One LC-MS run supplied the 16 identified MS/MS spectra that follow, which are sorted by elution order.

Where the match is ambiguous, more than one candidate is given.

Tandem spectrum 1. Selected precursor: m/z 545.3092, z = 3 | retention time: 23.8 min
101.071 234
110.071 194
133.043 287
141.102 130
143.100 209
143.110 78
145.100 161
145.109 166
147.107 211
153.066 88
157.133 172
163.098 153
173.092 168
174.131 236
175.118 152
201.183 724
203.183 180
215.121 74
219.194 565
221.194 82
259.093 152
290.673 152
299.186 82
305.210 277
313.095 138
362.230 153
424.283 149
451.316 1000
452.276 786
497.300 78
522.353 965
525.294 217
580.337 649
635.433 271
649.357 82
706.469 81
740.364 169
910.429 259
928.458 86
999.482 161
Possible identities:
* [+304.2054]-FQC[+57.0215]STAIAK[+304.2054]: 0.99
Calculated monoisotopic mass: 1632.9119 Da
Neutral mass: 1632.906 Da
Labelled peaks:
101.071 234 Q immonium
110.071 194 unassigned
133.043 287 C(cam) immonium
141.102 130 unassigned
143.100 209 unassigned
143.110 78 unassigned
145.100 161 unassigned
145.109 166 unassigned
147.107 211 unassigned
153.066 88 unassigned
157.133 172 unassigned
163.098 153 unassigned
173.092 168 internal TA
174.131 236 unassigned
175.118 152 unassigned
201.183 724 unassigned
203.183 180 unassigned
215.121 74 unassigned
219.194 565 unassigned
221.194 82 unassigned
259.093 152 unassigned
290.673 152 unassigned
299.186 82 unassigned
305.210 277 cleaved tag
313.095 138 unassigned
362.230 153 unassigned
424.283 149 a(1)
451.316 1000 y(1)
452.276 786 b(1)
497.300 78 unassigned
522.353 965 y(2)
525.294 217 unassigned
580.337 649 b(2)
635.433 271 y(3)
649.357 82 unassigned
706.469 81 y(4)
740.364 169 b(3)
910.429 259 b(5)-H2O
928.458 86 b(5)
999.482 161 b(6)

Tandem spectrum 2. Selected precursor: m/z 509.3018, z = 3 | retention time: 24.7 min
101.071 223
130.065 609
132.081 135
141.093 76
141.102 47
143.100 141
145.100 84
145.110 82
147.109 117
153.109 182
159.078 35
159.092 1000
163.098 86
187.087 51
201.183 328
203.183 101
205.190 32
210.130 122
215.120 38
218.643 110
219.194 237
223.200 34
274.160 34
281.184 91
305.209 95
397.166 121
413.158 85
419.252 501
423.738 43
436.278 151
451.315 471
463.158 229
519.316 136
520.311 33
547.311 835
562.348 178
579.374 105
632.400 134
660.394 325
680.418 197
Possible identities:
* [+304.2054]-NQLWTQK[+304.2054]: 0.99
Calculated monoisotopic mass: 1524.8874 Da
Protein match: Proteasome subunit alpha type (PCOR1329_LOCUS82434, A0ABN9Y4F4)
Location: 86-92
Neutral mass: 1524.884 Da
Labelled peaks:
101.071 223 Q immonium
130.065 609 unassigned
132.081 135 unassigned
141.093 76 unassigned
141.102 47 unassigned
143.100 141 unassigned
145.100 84 unassigned
145.110 82 unassigned
147.109 117 unassigned
153.109 182 unassigned
159.078 35 unassigned
159.092 1000 W immonium
163.098 86 unassigned
187.087 51 unassigned
201.183 328 unassigned
203.183 101 unassigned
205.190 32 unassigned
210.130 122 unassigned
215.120 38 unassigned
218.643 110 unassigned
219.194 237 unassigned
223.200 34 unassigned
274.160 34 unassigned
281.184 91 unassigned
305.209 95 cleaved tag
397.166 121 unassigned
413.158 85 unassigned
419.252 501 b(1)
423.738 43 unassigned
436.278 151 unassigned
451.315 471 y(1)
463.158 229 unassigned
519.316 136 a(2)
520.311 33 unassigned
547.311 835 b(2)
562.348 178 y(2)-NH3
579.374 105 y(2)
632.400 134 a(3)
660.394 325 b(3)
680.418 197 y(3)

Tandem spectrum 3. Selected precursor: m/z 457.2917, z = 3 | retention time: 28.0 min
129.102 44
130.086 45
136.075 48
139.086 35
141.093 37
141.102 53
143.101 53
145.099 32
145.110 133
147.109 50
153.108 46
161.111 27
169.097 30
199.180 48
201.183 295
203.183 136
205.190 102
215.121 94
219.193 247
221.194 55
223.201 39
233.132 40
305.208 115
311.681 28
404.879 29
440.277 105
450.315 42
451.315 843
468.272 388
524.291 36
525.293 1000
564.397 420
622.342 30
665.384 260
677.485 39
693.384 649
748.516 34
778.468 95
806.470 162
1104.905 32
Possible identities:
* [+304.2054]-YGPAIIK[+304.2054]: 0.99
Calculated monoisotopic mass: 1368.8590 Da
Neutral mass: 1368.853 Da
Labelled peaks:
129.102 44 unassigned
130.086 45 unassigned
136.075 48 Y immonium
139.086 35 unassigned
141.093 37 unassigned
141.102 53 internal PA-CO
143.101 53 unassigned
145.099 32 unassigned
145.110 133 unassigned
147.109 50 unassigned
153.108 46 unassigned
161.111 27 unassigned
169.097 30 internal PA
199.180 48 unassigned
201.183 295 unassigned
203.183 136 unassigned
205.190 102 unassigned
215.121 94 unassigned
219.193 247 unassigned
221.194 55 unassigned
223.201 39 unassigned
233.132 40 unassigned
305.208 115 cleaved tag
311.681 28 unassigned
404.879 29 unassigned
440.277 105 a(1)
450.315 42 unassigned
451.315 843 y(1)
468.272 388 b(1)
524.291 36 unassigned
525.293 1000 b(2)
564.397 420 y(2)
622.342 30 b(3)
665.384 260 a(4)
677.485 39 y(3)
693.384 649 b(4)
748.516 34 y(4)
778.468 95 a(5)
806.470 162 b(5)
1104.905 32 unassigned

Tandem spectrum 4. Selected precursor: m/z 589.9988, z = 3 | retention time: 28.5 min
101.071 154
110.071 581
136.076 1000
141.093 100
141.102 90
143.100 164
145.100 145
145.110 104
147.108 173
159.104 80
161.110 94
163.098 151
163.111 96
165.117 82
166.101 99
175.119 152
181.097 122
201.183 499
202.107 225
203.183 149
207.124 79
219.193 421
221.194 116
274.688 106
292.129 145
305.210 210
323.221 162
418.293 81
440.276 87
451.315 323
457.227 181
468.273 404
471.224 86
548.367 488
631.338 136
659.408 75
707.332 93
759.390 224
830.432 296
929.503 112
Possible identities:
* [+304.2054]-YYQAVYQPK[+304.2054]: 0.99
Calculated monoisotopic mass: 1766.9817 Da
Protein match: J domain-containing protein (PCOR1329_LOCUS54374, A0ABN9V6G2)
Location: 114-122
Neutral mass: 1766.975 Da
Labelled peaks:
101.071 154 Q immonium
110.071 581 unassigned
136.076 1000 Y immonium
141.093 100 unassigned
141.102 90 unassigned
143.100 164 unassigned
145.100 145 unassigned
145.110 104 unassigned
147.108 173 unassigned
159.104 80 unassigned
161.110 94 unassigned
163.098 151 unassigned
163.111 96 unassigned
165.117 82 unassigned
166.101 99 unassigned
175.119 152 unassigned
181.097 122 unassigned
201.183 499 unassigned
202.107 225 unassigned
203.183 149 unassigned
207.124 79 unassigned
219.193 421 unassigned
221.194 116 unassigned
274.688 106 y(2)^2
292.129 145 internal YQ
305.210 210 cleaved tag
323.221 162 unassigned
418.293 81 unassigned
440.276 87 a(1)
451.315 323 y(1)
457.227 181 unassigned
468.273 404 b(1)
471.224 86 unassigned
548.367 488 y(2)
631.338 136 b(2)
659.408 75 y(3)-NH3
707.332 93 unassigned
759.390 224 b(3)
830.432 296 b(4)
929.503 112 b(5)

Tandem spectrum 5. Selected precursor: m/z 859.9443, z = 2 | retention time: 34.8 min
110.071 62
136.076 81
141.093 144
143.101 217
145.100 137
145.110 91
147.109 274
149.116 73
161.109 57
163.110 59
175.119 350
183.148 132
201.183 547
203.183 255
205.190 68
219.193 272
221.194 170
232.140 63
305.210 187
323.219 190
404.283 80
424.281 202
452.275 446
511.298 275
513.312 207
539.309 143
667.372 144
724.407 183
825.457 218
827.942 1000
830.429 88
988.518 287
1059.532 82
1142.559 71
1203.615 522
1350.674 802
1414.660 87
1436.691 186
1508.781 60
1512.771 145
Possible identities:
* [+304.2054]-FSQYTGAM[+15.9949]PLAGR: 0.99
Calculated monoisotopic mass: 1717.8764 Da
Neutral mass: 1717.874 Da
Labelled peaks:
110.071 62 unassigned
136.076 81 Y immonium
141.093 144 unassigned
143.101 217 unassigned
145.100 137 unassigned
145.110 91 unassigned
147.109 274 unassigned
149.116 73 unassigned
161.109 57 unassigned
163.110 59 unassigned
175.119 350 y(1)
183.148 132 unassigned
201.183 547 unassigned
203.183 255 unassigned
205.190 68 unassigned
219.193 272 unassigned
221.194 170 unassigned
232.140 63 y(2)
305.210 187 cleaved tag
323.219 190 unassigned
404.283 80 unassigned
424.281 202 a(1)
452.275 446 b(1)
511.298 275 unassigned
513.312 207 y(5)
539.309 143 b(2)
667.372 144 b(3)
724.407 183 y(8)-CH4SO
825.457 218 y(9)-CH4SO
827.942 1000 parent-CH4SO^2
830.429 88 b(4)
988.518 287 b(6)
1059.532 82 b(7)
1142.559 71 unassigned
1203.615 522 unassigned
1350.674 802 unassigned
1414.660 87 unassigned
1436.691 186 unassigned
1508.781 60 unassigned
1512.771 145 unassigned

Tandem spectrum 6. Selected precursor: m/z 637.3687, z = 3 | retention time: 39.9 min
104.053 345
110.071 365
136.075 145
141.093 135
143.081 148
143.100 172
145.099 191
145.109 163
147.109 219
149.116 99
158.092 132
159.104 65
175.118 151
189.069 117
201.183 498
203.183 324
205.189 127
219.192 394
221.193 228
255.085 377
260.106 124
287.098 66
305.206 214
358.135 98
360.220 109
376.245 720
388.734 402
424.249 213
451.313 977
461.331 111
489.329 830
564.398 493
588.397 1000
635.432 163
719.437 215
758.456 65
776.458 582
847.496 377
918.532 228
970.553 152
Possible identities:
* [+304.2054]-AIVMGAAADGNALK[+304.2054]: 0.99
Calculated monoisotopic mass: 1909.0916 Da
Protein match: Peridinin-chlorophyll a-binding protein (PCP, A0A2U8YM09)
Location: 263-276
Neutral mass: 1909.084 Da
Labelled peaks:
104.053 345 M immonium
110.071 365 unassigned
136.075 145 unassigned
141.093 135 unassigned
143.081 148 internal AA
143.100 172 unassigned
145.099 191 unassigned
145.109 163 unassigned
147.109 219 unassigned
149.116 99 unassigned
158.092 132 unassigned
159.104 65 unassigned
175.118 151 unassigned
189.069 117 internal MG
201.183 498 unassigned
203.183 324 unassigned
205.189 127 unassigned
219.192 394 unassigned
221.193 228 unassigned
255.085 377 unassigned
260.106 124 internal MGA
287.098 66 internal DGN
305.206 214 unassigned
358.135 98 internal ADGN
360.220 109 unassigned
376.245 720 b(1)
388.734 402 unassigned
424.249 213 unassigned
451.313 977 y(1)
461.331 111 a(2)
489.329 830 b(2)
564.398 493 y(2)
588.397 1000 b(3)
635.432 163 y(3)
719.437 215 b(4)
758.456 65 unassigned
776.458 582 b(5)
847.496 377 b(6)
918.532 228 b(7)
970.553 152 unassigned

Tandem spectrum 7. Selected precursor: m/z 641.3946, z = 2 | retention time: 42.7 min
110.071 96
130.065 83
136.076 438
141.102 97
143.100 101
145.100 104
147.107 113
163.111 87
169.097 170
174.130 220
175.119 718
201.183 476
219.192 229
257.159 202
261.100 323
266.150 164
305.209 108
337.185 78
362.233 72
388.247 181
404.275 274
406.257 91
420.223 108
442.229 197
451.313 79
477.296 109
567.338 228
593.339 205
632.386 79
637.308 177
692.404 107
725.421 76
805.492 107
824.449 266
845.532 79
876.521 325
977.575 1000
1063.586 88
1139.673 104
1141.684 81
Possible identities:
* [+304.2054]-TALVGVYVR: 0.99
Calculated monoisotopic mass: 1280.7759 Da
Neutral mass: 1280.775 Da
Labelled peaks:
110.071 96 unassigned
130.065 83 unassigned
136.076 438 Y immonium
141.102 97 unassigned
143.100 101 unassigned
145.100 104 unassigned
147.107 113 unassigned
163.111 87 unassigned
169.097 170 unassigned
174.130 220 unassigned
175.119 718 y(1)
201.183 476 unassigned
219.192 229 unassigned
257.159 202 y(2)-NH3
261.100 323 unassigned
266.150 164 unassigned
305.209 108 cleaved tag
337.185 78 unassigned
362.233 72 unassigned
388.247 181 unassigned
404.275 274 unassigned
406.257 91 b(1)
420.223 108 y(3)-NH3
442.229 197 unassigned
451.313 79 unassigned
477.296 109 b(2)
567.338 228 unassigned
593.339 205 y(5)
632.386 79 parent-H2O^2
637.308 177 unassigned
692.404 107 y(6)
725.421 76 unassigned
805.492 107 y(7)
824.449 266 unassigned
845.532 79 b(6)
876.521 325 y(8)
977.575 1000 unassigned
1063.586 88 unassigned
1139.673 104 unassigned
1141.684 81 unassigned

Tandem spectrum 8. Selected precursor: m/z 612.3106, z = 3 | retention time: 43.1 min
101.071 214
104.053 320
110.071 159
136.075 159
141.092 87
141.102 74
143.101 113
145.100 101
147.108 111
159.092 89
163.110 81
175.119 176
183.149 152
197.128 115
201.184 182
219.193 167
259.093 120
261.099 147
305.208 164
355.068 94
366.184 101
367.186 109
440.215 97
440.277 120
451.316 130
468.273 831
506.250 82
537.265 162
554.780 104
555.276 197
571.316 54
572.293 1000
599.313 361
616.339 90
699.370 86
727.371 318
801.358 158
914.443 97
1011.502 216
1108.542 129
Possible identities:
* [+304.2054]-YMQPPLNDPNWR: 0.99
Calculated monoisotopic mass: 1833.9139 Da
Neutral mass: 1833.910 Da
Labelled peaks:
101.071 214 Q immonium
104.053 320 M immonium
110.071 159 unassigned
136.075 159 Y immonium
141.092 87 unassigned
141.102 74 unassigned
143.101 113 unassigned
145.100 101 unassigned
147.108 111 unassigned
159.092 89 W immonium
163.110 81 unassigned
175.119 176 y(1)
183.149 152 unassigned
197.128 115 unassigned
201.184 182 unassigned
219.193 167 unassigned
259.093 120 unassigned
261.099 147 unassigned
305.208 164 cleaved tag
355.068 94 unassigned
366.184 101 unassigned
367.186 109 unassigned
440.215 97 internal PLND
440.277 120 a(1)
451.316 130 unassigned
468.273 831 b(1)
506.250 82 y(8)^2
537.265 162 internal PPLND
554.780 104 y(9)^2
555.276 197 unassigned
571.316 54 a(2)
572.293 1000 y(4)
599.313 361 b(2)
616.339 90 unassigned
699.370 86 a(3)
727.371 318 b(3)
801.358 158 y(6)
914.443 97 y(7)
1011.502 216 y(8)
1108.542 129 y(9)

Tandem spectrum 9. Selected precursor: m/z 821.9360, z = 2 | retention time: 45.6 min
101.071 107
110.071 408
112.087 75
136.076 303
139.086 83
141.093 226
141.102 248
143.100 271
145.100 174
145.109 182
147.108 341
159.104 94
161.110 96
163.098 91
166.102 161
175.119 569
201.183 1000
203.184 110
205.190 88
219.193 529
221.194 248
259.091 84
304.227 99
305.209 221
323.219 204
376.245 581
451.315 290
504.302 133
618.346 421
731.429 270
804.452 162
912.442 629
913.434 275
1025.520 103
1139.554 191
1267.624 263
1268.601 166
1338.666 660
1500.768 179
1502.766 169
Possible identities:
* [+304.2054]-AQNLPMAGYAFR: 0.90
Calculated monoisotopic mass: 1641.8604 Da
Protein match: Ribosome biogenesis protein NOP53 (PCOR1329_LOCUS23675, A0ABN9RZY7)
Location: 78-89
Neutral mass: 1641.857 Da
Labelled peaks:
101.071 107 Q immonium
110.071 408 unassigned
112.087 75 R-NH3 immonium
136.076 303 Y immonium
139.086 83 unassigned
141.093 226 unassigned
141.102 248 unassigned
143.100 271 unassigned
145.100 174 unassigned
145.109 182 unassigned
147.108 341 unassigned
159.104 94 unassigned
161.110 96 unassigned
163.098 91 unassigned
166.102 161 unassigned
175.119 569 y(1)
201.183 1000 unassigned
203.184 110 unassigned
205.190 88 unassigned
219.193 529 unassigned
221.194 248 unassigned
259.091 84 unassigned
304.227 99 unassigned
305.209 221 cleaved tag
323.219 204 unassigned
376.245 581 b(1)
451.315 290 unassigned
504.302 133 b(2)
618.346 421 b(3)
731.429 270 b(4)
804.452 162 unassigned
912.442 629 y(8)
913.434 275 unassigned
1025.520 103 y(9)
1139.554 191 y(10)
1267.624 263 y(11)
1268.601 166 unassigned
1338.666 660 unassigned
1500.768 179 unassigned
1502.766 169 unassigned

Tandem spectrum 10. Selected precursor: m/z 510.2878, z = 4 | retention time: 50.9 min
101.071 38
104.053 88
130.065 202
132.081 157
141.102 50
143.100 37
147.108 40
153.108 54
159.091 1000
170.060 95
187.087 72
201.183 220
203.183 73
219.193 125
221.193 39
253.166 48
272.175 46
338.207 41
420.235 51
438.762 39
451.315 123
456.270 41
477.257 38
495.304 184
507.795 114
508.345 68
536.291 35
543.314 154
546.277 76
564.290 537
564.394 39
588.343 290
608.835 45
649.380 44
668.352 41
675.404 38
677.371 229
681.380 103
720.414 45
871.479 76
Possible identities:
* [+304.2054]-DGSLWWLRPDGK[+304.2054]: 0.99
Calculated monoisotopic mass: 2037.1257 Da
Neutral mass: 2037.122 Da
Labelled peaks:
101.071 38 unassigned
104.053 88 unassigned
130.065 202 unassigned
132.081 157 unassigned
141.102 50 unassigned
143.100 37 unassigned
147.108 40 unassigned
153.108 54 unassigned
159.091 1000 W immonium
170.060 95 unassigned
187.087 72 unassigned
201.183 220 unassigned
203.183 73 unassigned
219.193 125 unassigned
221.193 39 unassigned
253.166 48 unassigned
272.175 46 unassigned
338.207 41 unassigned
420.235 51 b(1)
438.762 39 y(5)^2
451.315 123 y(1)
456.270 41 internal WLR
477.257 38 b(2)
495.304 184 y(6)^2
507.795 114 unassigned
508.345 68 unassigned
536.291 35 a(3)
543.314 154 unassigned
546.277 76 b(3)-H2O
564.290 537 b(3)
564.394 39 unassigned
588.343 290 y(7)^2
608.835 45 unassigned
649.380 44 a(4)
668.352 41 unassigned
675.404 38 unassigned
677.371 229 b(4)
681.380 103 y(8)^2
720.414 45 y(4)
871.479 76 unassigned

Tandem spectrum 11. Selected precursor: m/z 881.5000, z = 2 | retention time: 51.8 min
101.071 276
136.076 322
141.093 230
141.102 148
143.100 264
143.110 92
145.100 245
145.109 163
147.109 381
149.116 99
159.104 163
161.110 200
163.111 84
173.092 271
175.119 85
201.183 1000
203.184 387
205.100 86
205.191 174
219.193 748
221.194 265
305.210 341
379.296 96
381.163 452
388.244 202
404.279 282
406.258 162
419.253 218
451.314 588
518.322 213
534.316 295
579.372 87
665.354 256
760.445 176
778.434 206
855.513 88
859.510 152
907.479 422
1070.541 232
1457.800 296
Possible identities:
* [+304.2054]-TQMLEYLQK[+304.2054]: 0.99
Calculated monoisotopic mass: 1760.9956 Da
Protein match: argininosuccinate synthase (PCOR1329_LOCUS53899, A0ABN9V2U3)
Location: 206-214
Neutral mass: 1760.985 Da
Labelled peaks:
101.071 276 Q immonium
136.076 322 Y immonium
141.093 230 unassigned
141.102 148 unassigned
143.100 264 unassigned
143.110 92 unassigned
145.100 245 unassigned
145.109 163 unassigned
147.109 381 unassigned
149.116 99 unassigned
159.104 163 unassigned
161.110 200 unassigned
163.111 84 unassigned
173.092 271 unassigned
175.119 85 unassigned
201.183 1000 unassigned
203.184 387 unassigned
205.100 86 unassigned
205.191 174 unassigned
219.193 748 unassigned
221.194 265 unassigned
305.210 341 cleaved tag
379.296 96 unassigned
381.163 452 unassigned
388.244 202 unassigned
404.279 282 unassigned
406.258 162 b(1)
419.253 218 unassigned
451.314 588 y(1)
518.322 213 unassigned
534.316 295 b(2)
579.372 87 y(2)
665.354 256 b(3)
760.445 176 unassigned
778.434 206 b(4)
855.513 88 y(4)
859.510 152 unassigned
907.479 422 b(5)
1070.541 232 b(6)
1457.800 296 unassigned

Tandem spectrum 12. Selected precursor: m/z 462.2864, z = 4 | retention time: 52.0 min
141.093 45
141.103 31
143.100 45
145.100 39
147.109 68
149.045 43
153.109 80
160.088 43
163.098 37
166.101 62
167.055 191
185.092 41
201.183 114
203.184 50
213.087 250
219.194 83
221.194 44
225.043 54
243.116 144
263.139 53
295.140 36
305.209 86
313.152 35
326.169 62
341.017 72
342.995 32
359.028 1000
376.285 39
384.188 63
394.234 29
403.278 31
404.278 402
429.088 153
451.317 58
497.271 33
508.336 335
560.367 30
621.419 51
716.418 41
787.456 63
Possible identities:
* [+304.2054]-VPTNALPDLIGK[+304.2054]: 0.99
Calculated monoisotopic mass: 1845.1185 Da
Neutral mass: 1845.116 Da
Labelled peaks:
141.093 45 unassigned
141.103 31 unassigned
143.100 45 unassigned
145.100 39 unassigned
147.109 68 unassigned
149.045 43 unassigned
153.109 80 unassigned
160.088 43 unassigned
163.098 37 unassigned
166.101 62 unassigned
167.055 191 unassigned
185.092 41 unassigned
201.183 114 unassigned
203.184 50 unassigned
213.087 250 unassigned
219.194 83 unassigned
221.194 44 unassigned
225.043 54 unassigned
243.116 144 unassigned
263.139 53 unassigned
295.140 36 unassigned
305.209 86 cleaved tag
313.152 35 unassigned
326.169 62 internal LPD
341.017 72 unassigned
342.995 32 unassigned
359.028 1000 unassigned
376.285 39 a(1)
384.188 63 unassigned
394.234 29 unassigned
403.278 31 unassigned
404.278 402 b(1)
429.088 153 unassigned
451.317 58 y(1)
497.271 33 internal PTNAL
508.336 335 y(2)
560.367 30 unassigned
621.419 51 y(3)
716.418 41 b(4)
787.456 63 b(5)

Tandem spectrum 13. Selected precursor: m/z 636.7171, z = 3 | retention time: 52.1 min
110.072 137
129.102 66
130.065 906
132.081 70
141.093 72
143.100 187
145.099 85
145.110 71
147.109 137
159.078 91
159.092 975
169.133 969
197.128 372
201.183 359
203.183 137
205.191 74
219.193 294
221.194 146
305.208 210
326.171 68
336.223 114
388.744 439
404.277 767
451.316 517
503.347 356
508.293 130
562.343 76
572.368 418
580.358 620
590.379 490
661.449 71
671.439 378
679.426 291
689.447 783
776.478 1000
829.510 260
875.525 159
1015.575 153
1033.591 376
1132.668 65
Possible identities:
* [+304.2054]-VVSVWTGVPVEK[+304.2054]: 0.99
Calculated monoisotopic mass: 1907.1342 Da
Neutral mass: 1907.129 Da
Labelled peaks:
110.072 137 unassigned
129.102 66 unassigned
130.065 906 unassigned
132.081 70 unassigned
141.093 72 unassigned
143.100 187 unassigned
145.099 85 unassigned
145.110 71 unassigned
147.109 137 unassigned
159.078 91 unassigned
159.092 975 W immonium
169.133 969 internal VP-CO
197.128 372 internal VP
201.183 359 unassigned
203.183 137 unassigned
205.191 74 unassigned
219.193 294 unassigned
221.194 146 unassigned
305.208 210 unassigned
326.171 68 internal PVE
336.223 114 unassigned
388.744 439 y(4)^2
404.277 767 b(1)
451.316 517 y(1)
503.347 356 b(2)
508.293 130 unassigned
562.343 76 y(2)-H2O
572.368 418 b(3)-H2O
580.358 620 y(2)
590.379 490 b(3)
661.449 71 a(4)
671.439 378 b(4)-H2O
679.426 291 y(3)
689.447 783 b(4)
776.478 1000 y(4)
829.510 260 unassigned
875.525 159 b(5)
1015.575 153 b(7)-H2O
1033.591 376 b(7)
1132.668 65 b(8)

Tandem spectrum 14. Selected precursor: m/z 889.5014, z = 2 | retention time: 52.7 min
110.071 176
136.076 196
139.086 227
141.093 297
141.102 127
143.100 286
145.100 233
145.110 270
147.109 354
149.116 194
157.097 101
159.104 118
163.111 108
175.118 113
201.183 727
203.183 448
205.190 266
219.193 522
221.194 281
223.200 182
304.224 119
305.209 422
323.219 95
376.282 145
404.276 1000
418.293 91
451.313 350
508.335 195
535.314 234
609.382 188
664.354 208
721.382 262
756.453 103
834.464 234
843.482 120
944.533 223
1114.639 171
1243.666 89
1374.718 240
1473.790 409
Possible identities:
* [+304.2054]-VMEGITSFTGK[+304.2054]: 0.99
Calculated monoisotopic mass: 1776.9905 Da
Protein match: Uncharacterized protein (PCOR1329_LOCUS76296, A0ABN9XFL0)
Location: 175-185
Neutral mass: 1776.988 Da
Labelled peaks:
110.071 176 unassigned
136.076 196 unassigned
139.086 227 unassigned
141.093 297 unassigned
141.102 127 unassigned
143.100 286 unassigned
145.100 233 unassigned
145.110 270 unassigned
147.109 354 unassigned
149.116 194 unassigned
157.097 101 unassigned
159.104 118 unassigned
163.111 108 unassigned
175.118 113 unassigned
201.183 727 unassigned
203.183 448 unassigned
205.190 266 unassigned
219.193 522 unassigned
221.194 281 unassigned
223.200 182 unassigned
304.224 119 unassigned
305.209 422 cleaved tag
323.219 95 unassigned
376.282 145 a(1)
404.276 1000 b(1)
418.293 91 unassigned
451.313 350 y(1)
508.335 195 y(2)
535.314 234 b(2)
609.382 188 y(3)
664.354 208 b(3)
721.382 262 b(4)
756.453 103 y(4)
834.464 234 b(5)
843.482 120 y(5)
944.533 223 y(6)
1114.639 171 y(8)
1243.666 89 y(9)
1374.718 240 y(10)
1473.790 409 unassigned

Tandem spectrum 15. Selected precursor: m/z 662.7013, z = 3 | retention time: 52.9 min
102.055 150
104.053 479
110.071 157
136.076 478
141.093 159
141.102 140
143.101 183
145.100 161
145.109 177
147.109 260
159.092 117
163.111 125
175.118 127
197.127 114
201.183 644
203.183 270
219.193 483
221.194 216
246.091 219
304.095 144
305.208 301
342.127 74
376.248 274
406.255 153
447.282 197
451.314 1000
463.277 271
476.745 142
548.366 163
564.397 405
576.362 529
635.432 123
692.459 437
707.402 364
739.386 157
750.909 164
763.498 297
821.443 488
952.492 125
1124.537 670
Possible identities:
* [+304.2054]-TGIMNMGDVAGALK[+304.2054]: 0.99
Calculated monoisotopic mass: 1985.0899 Da
Protein match: W2 domain-containing protein (PCOR1329_LOCUS10033, A0ABN9Q9N8)
Location: 35-48
Neutral mass: 1985.082 Da
Labelled peaks:
102.055 150 unassigned
104.053 479 M immonium
110.071 157 unassigned
136.076 478 unassigned
141.093 159 unassigned
141.102 140 unassigned
143.101 183 unassigned
145.100 161 unassigned
145.109 177 unassigned
147.109 260 unassigned
159.092 117 unassigned
163.111 125 unassigned
175.118 127 unassigned
197.127 114 unassigned
201.183 644 unassigned
203.183 270 unassigned
219.193 483 unassigned
221.194 216 unassigned
246.091 219 internal MN
304.095 144 internal MGD
305.208 301 unassigned
342.127 74 unassigned
376.248 274 unassigned
406.255 153 b(1)
447.282 197 unassigned
451.314 1000 y(1)
463.277 271 b(2)
476.745 142 unassigned
548.366 163 a(3)
564.397 405 y(2)
576.362 529 b(3)
635.432 123 y(3)
692.459 437 y(4)
707.402 364 b(4)
739.386 157 unassigned
750.909 164 unassigned
763.498 297 y(5)
821.443 488 b(5)
952.492 125 b(6)
1124.537 670 b(8)

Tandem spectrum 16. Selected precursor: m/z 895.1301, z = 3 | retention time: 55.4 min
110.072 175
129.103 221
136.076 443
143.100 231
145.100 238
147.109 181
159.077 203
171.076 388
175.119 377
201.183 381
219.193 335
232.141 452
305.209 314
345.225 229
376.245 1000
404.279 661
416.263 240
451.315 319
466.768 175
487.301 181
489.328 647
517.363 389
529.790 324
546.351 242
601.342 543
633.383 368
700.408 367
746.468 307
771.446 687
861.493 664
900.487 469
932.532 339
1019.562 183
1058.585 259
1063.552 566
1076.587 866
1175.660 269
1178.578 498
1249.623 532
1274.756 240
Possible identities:
* [+304.2054]-AIGSIDASGVTSAADYEAVNAALGR: 0.99
Calculated monoisotopic mass: 2682.3767 Da
Protein match: Peridinin-chlorophyll a-binding protein (PCP, A0A2U8YM09)
Location: 285-309
Neutral mass: 2682.368 Da
Labelled peaks:
110.072 175 unassigned
129.103 221 unassigned
136.076 443 Y immonium
143.100 231 unassigned
145.100 238 unassigned
147.109 181 unassigned
159.077 203 internal AS
171.076 388 unassigned
175.119 377 y(1)
201.183 381 unassigned
219.193 335 unassigned
232.141 452 y(2)
305.209 314 cleaved tag
345.225 229 y(3)
376.245 1000 b(1)
404.279 661 unassigned
416.263 240 y(4)
451.315 319 unassigned
466.768 175 unassigned
487.301 181 y(5)
489.328 647 b(2)
517.363 389 unassigned
529.790 324 unassigned
546.351 242 b(3)
601.342 543 y(6)
633.383 368 b(4)
700.408 367 y(7)
746.468 307 b(5)
771.446 687 y(8)
861.493 664 b(6)
900.487 469 y(9)
932.532 339 b(7)
1019.562 183 b(8)
1058.585 259 b(9)-H2O
1063.552 566 y(10)
1076.587 866 b(9)
1175.660 269 b(10)
1178.578 498 y(11)
1249.623 532 y(12)
1274.756 240 unassigned

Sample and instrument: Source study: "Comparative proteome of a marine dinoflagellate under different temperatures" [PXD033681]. Sample organism: Prorocentrum donghaiense. Experimental condition: material: cells; medium: K medium in filtered seawater (30 psu); itraq mix: 19, 22, 25 and 28 °C, two biological replicates each. The protease here was trypsin. Acquisition: HCD on Q Exactive.